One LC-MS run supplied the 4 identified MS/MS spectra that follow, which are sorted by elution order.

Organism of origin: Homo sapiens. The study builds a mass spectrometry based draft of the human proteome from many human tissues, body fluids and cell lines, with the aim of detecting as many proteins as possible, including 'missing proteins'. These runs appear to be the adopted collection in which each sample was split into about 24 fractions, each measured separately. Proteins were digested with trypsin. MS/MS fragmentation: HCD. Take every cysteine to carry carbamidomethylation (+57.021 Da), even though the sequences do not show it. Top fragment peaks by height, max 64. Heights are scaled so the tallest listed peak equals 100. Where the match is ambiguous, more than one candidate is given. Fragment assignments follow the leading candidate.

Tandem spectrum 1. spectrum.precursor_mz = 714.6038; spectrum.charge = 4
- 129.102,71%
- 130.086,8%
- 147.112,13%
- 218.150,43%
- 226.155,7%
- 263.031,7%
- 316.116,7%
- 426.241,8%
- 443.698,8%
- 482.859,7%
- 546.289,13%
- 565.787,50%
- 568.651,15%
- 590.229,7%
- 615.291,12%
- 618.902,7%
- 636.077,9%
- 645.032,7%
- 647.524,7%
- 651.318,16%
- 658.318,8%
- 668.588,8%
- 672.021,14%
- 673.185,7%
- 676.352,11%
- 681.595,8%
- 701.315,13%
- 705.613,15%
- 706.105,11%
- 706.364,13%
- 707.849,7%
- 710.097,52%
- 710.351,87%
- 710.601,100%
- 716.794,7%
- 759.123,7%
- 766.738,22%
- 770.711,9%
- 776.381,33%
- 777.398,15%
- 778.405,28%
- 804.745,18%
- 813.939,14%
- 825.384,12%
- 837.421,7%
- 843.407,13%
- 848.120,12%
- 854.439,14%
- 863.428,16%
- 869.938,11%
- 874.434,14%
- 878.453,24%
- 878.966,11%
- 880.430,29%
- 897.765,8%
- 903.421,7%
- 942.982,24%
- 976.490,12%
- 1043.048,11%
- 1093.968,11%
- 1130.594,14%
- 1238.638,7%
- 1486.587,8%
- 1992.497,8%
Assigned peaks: 147.112 = y1 +K | 218.150 = y2 +A | 546.289 = y6 | 776.381 = y8 +TE | 1130.594 = y11 +PEK | 565.787 = y11^2+ | 778.405 = y15^2+ | 813.939 = y16^2+ +A | 878.453 = y17^2+ +E | 942.982 = y18^2+ +E | 804.745 = y24^3+ | 316.116 = b3 +EGE | 701.315 = b7 | 615.291 = b12^2+ | 863.428 = b17^2+ | 976.490 = b19^2+ +PE | 651.318 = b19^3+ | 770.711 = b22^3+ +KTE | 129.102 = y1-H2O | 130.086 = y1-NH3 | 658.318 = y7-NH3 | 869.938 = y17-NH3^2+ | 825.384 = b9-H2O | 903.421 = b18-NH3^2+ | 710.097 = prec-H2O^4+ | 710.351 = prec-NH3^4+ | 226.155 = PK internal | 710.601 = prec-NH3^4+ isotope
ID: EGEKDAAAAKEEAPKAEPEKTEGAAEAK
Confidence in the match: probable, 90%
Competing matches: none close
Taxon: Homo sapiens

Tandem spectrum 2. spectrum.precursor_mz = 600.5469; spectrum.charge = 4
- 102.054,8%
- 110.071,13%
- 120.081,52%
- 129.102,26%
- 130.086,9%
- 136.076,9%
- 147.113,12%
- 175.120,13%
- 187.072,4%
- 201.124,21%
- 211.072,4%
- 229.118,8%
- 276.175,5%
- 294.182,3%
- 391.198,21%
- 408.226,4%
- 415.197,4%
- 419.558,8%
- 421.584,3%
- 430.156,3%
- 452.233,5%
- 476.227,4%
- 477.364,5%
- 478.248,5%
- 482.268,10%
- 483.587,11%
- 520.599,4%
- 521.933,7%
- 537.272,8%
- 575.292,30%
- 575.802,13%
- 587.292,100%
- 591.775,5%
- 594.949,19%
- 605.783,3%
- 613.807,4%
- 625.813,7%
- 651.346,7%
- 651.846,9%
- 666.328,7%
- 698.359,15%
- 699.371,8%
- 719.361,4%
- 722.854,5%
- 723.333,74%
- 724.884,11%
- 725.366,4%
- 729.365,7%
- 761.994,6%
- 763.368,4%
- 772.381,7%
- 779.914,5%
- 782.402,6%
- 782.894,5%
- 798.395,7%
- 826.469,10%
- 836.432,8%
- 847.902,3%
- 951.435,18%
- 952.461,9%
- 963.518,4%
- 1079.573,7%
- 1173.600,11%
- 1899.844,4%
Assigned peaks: 147.113 = y1 +K | 294.182 = y2 +F | 408.226 = y3 +N | 537.272 = y4 +E | 723.333 = y6 +GE | 951.435 = y8 +DL | 476.227 = y8^2+ | 613.807 = y10^2+ +FK | 587.292 = b10^2+ | 724.884 = b12^2+ +FK | 483.587 = b12^3+ | 782.402 = b13^2+ +D | 521.933 = b13^3+ | 129.102 = y1-H2O | 130.086 = y1-NH3 | 391.198 = y3-NH3 | 836.432 = y14-H2O^2+ | 211.072 = b2-H2O | 187.072 = GE internal | 201.124 = EV-CO internal | 229.118 = EV internal | 430.156 = GEEN internal | 102.054 = imm(E) | 110.071 = imm(H) | 120.081 = imm(F)
ID: [+42.0106]-DAHKSEVAHRFKDLGEENFK
Confidence in the match: probable, 90%
Competing matches: none close
Taxon: Homo sapiens

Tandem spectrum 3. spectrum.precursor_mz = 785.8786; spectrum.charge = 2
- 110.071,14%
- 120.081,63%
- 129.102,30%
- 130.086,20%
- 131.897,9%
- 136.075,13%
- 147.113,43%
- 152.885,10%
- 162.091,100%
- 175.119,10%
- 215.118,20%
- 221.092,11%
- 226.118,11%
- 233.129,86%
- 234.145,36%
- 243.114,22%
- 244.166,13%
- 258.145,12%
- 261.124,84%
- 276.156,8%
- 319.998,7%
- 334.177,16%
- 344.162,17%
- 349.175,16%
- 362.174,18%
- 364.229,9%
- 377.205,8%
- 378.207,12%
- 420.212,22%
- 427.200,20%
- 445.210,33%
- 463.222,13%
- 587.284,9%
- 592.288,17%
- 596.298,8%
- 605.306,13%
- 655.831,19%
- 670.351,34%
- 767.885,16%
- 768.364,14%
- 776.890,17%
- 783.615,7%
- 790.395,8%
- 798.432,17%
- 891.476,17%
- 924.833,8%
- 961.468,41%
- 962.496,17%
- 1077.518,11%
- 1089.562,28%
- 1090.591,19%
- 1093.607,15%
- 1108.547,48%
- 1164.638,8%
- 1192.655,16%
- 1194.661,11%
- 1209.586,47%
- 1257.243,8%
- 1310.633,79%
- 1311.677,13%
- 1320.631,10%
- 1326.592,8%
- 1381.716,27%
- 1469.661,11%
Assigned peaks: 147.113 = y1 +K | 234.145 = y2 +S | 349.175 = y3 +D | 420.212 = y4 +A | 670.351 = y6 +HL | 961.468 = y8 +YQ | 1108.547 = y9 +F | 1209.586 = y10 +T | 605.306 = y10^2+ | 1310.633 = y11 +T | 655.831 = y11^2+ | 261.124 = b2 +[+42.0106]-FA | 362.174 = b3 +T | 463.222 = b4 +T | 129.102 = y1-H2O | 130.086 = y1-NH3 | 596.298 = y10-H2O^2+ | 243.114 = b2-H2O | 344.162 = b3-H2O | 445.210 = b4-H2O | 592.288 = b5-H2O | 162.091 = a1 | 233.129 = a2 | 334.177 = a3 | 776.890 = prec-H2O^2+ | 110.071 = imm(H) | 120.081 = imm(F) | 136.075 = imm(Y)
ID: [+42.0106]-FATTFYQHLADSK
Confidence in the match: confident, 99%
Competing matches: none close
Taxon: Homo sapiens

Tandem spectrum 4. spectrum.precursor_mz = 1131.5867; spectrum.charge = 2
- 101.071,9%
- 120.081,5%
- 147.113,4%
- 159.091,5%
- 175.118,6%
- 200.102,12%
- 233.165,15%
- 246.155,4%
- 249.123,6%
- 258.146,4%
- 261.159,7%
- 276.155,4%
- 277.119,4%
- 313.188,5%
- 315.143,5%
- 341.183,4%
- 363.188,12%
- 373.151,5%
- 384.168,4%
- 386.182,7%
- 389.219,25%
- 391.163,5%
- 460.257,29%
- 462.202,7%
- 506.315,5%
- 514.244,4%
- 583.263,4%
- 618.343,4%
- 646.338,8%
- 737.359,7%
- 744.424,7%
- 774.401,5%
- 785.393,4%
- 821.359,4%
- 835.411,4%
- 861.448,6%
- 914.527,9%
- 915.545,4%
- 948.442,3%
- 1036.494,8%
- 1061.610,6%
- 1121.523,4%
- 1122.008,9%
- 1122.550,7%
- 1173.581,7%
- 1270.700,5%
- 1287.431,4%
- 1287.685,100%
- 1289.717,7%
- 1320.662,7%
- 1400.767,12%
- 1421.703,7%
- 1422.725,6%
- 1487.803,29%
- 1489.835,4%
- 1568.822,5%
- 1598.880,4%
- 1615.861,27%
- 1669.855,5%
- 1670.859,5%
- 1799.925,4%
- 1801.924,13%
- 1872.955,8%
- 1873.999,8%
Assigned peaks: 175.118 = y1 +R | 246.155 = y2 +A | 506.315 = y4 +FI | 744.424 = y6 +TH | 914.527 = y8 +GI | 1061.610 = y9 +F | 1287.685 = y11 +PE | 1400.767 = y12 +L | 1487.803 = y13 +S | 1615.861 = y14 +Q | 1801.924 = y15 +W | 1872.955 = y16 +A | 261.159 = b2 +FI | 389.219 = b3 +Q | 460.257 = b4 +A | 646.338 = b5 +W | 774.401 = b6 +Q | 233.165 = a2 | 618.343 = a5 | 200.102 = QA internal | 249.123 = EF-CO internal | 277.119 = EF internal | 313.188 = IQA internal | 315.143 = WQ internal | 386.182 = QAW internal | 514.244 = QAWQ internal | 101.071 = imm(Q) | 120.081 = imm(F) | 159.091 = imm(W)
ID: FIQAWQSLPEFGITHFIAR via the M+1 peak
Confidence in the match: probable, 90%
Competing matches: none close
Taxon: Homo sapiens